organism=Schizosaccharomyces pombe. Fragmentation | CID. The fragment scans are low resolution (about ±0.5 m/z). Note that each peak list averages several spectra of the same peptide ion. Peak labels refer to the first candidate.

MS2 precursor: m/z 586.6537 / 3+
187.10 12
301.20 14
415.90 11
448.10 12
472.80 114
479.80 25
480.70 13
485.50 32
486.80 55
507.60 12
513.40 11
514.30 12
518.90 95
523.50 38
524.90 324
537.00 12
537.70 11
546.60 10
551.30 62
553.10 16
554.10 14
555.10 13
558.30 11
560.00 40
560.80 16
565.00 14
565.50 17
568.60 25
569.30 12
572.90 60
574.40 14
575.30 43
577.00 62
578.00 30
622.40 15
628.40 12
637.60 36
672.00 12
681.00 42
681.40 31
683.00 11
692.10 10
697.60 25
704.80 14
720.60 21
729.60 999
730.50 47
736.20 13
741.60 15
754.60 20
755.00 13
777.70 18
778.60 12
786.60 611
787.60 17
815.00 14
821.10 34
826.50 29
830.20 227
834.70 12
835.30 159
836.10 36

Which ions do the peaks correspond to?
729.60 y(13)^2+; 786.60 y(14)^2+; 524.90 y(14)^3+; 830.20 y(15)^2+; 472.80 y(4); 518.90 y(14)-H2O^3+; 681.00 y(12)^2+; 523.50 y(9)^2+; 637.60 y(11)^2+; 485.50 b(5); 568.60 y(5)-H2O; 720.60 y(13)-H2O^2+

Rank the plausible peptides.
1) VSNPSEVSKPM[Oxidation]NIVIK | very high

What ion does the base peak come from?
Identity of m/z 729.60: y(13)^2+ - the last 13 residues (PSEVSKPMNIVIK), charge 2+.

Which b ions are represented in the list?
b5.

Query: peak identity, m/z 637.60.
m/z 637.60: y(11)^2+, the last 11 residues (EVSKPMNIVIK), charge 2+.